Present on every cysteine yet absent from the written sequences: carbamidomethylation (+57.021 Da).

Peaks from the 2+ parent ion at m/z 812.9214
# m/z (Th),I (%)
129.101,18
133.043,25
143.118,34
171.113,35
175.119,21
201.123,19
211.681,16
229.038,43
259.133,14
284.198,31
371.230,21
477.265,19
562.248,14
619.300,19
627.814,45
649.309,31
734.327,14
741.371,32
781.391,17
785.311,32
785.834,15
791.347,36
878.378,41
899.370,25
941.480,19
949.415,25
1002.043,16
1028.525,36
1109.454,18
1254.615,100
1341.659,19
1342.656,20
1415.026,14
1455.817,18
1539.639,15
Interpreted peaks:
129.101,y1-H2O+
143.118,a2+
171.113,b2+
201.123,y2-NH3+
284.198,b3+
371.230,b4+
477.265,y5+
619.300,y12-NH3++
627.814,y12++
741.371,y7+
941.480,y9+
1028.525,y10+
1254.615,y12+
1341.659,y13+
1342.656,y13+ isotope
Plausible peptides: {"AVLSPESSIYTTASAK": "fairly high"}
Molecular formula: C71H117N17O26; Precursor error: -4.5 ppm; Source protein: Potassium voltage-gated channel subfamily B member 1 (KCNB1, Q14721); Location: 717-732; Residues the ladder does not order: A1-V2, P5-E6, S8-I9, Y10-T11, T12-K16

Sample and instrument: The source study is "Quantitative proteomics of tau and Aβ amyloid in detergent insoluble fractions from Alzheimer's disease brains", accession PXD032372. Species of origin: Homo sapiens. Recorded for this sample: material: frontal cortex; clinical group: Alzheimer's disease. The protease here was trypsin. Setup: Orbitrap Eclipse, HCD.